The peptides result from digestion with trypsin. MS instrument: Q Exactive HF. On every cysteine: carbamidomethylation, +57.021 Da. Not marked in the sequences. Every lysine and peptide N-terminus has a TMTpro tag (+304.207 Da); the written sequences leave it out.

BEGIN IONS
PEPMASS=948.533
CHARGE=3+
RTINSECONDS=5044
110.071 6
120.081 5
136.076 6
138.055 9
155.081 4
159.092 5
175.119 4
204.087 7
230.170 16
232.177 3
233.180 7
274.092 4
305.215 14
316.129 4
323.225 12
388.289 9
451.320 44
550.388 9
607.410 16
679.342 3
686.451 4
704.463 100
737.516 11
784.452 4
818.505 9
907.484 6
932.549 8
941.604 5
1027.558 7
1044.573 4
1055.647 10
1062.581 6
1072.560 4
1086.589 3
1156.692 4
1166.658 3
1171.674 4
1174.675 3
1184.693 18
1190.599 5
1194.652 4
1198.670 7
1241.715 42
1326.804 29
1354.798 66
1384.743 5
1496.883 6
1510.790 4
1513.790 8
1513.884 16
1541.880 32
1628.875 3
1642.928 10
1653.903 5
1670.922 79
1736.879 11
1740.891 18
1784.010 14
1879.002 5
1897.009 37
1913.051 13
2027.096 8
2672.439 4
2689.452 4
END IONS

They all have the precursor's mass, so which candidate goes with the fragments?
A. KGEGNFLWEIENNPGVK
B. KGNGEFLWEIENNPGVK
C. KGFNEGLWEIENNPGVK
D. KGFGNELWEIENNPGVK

The answer is C, KGFNEGLWEIENNPGVK. Matched b and y ion counts: 10 for A, 11 for B, 13 for C and 11 for D.

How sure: 99%
Ions assigned: y1 = 451.320, y2 = 550.388, y3 = 607.410, y4 = 704.463, y5 = 818.505, y6 = 932.549, y8 = 1174.675, b1 = 737.516, b3 = 941.604, b4 = 1055.647, b5 = 1184.693, b6 = 1241.715, b7 = 1354.798, y4-H2O = 686.451, y7-NH3 = 1044.573, a5 = 1156.692, a7 = 1326.804, PG internal = 155.081, WE internal = 316.129, imm(F) = 120.081, imm(W) = 159.092, cleaved tag = 305.215